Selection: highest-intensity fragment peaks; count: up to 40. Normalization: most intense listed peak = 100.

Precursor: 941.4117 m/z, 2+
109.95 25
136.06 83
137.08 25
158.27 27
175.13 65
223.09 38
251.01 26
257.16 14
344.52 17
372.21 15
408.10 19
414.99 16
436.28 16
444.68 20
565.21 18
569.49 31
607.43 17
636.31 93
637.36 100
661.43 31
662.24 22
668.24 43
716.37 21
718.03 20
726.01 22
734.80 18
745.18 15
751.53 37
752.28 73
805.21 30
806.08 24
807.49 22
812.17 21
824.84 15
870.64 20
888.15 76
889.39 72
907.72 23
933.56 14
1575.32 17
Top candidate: SYYENAEHHDAGFSVR
Reliability: 0.99
PTMs: none
Explained intensity: 48%
Bond coverage: 8 of 15
Stretches of unproven order: S1-Y2, E4-H8, G12-S14
Labelled peaks:
y6 636.31
immonium Y 136.06
y8 888.15
y1 175.13
a2 223.09
y7 751.53
y12-H2O^2 661.43
b14^2 805.21
b2 251.01
immonium H 109.95
y14-H2O^2 807.49
y13-H2O^2 726.01
y8^2 444.68
y13^2 734.80
y5 565.21
y2-NH3 257.16

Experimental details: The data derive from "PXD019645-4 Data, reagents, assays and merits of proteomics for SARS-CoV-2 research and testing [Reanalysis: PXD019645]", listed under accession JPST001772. Digestion enzyme: trypsin. Spectra from Orbitrap Fusion Lumos. Fragment masses are of low resolution, good to about 0.5 m/z.